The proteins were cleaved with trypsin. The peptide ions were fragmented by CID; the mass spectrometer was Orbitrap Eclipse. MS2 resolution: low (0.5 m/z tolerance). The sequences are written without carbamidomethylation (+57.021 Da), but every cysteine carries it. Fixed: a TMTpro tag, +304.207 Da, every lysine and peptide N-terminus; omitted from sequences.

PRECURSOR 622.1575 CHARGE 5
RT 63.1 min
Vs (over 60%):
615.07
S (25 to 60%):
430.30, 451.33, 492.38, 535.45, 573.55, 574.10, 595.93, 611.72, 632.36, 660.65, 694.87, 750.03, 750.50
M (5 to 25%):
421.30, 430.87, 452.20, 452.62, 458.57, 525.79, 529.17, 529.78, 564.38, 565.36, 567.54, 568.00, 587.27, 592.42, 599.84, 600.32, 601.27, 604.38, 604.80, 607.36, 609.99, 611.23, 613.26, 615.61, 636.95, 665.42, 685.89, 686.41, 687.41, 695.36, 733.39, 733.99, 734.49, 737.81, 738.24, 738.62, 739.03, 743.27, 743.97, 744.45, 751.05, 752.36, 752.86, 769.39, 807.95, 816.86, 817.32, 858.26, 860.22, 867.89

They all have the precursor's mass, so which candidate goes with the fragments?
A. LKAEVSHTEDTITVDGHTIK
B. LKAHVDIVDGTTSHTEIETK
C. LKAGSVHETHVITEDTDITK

A
The matched b and y ions number 21 for A, 6 for B and 4 for C.

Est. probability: 99%
Peak annotations:
* 451.33 = y1
* 452.20 = y1 isotope
* 564.38 = y2
* 565.36 = y2 isotope
* 665.42 = y3
* 694.87 = y10++
* 752.36 = y11++
* 807.95 = y12-H2O++
* 816.86 = y12++
* 860.22 = b10++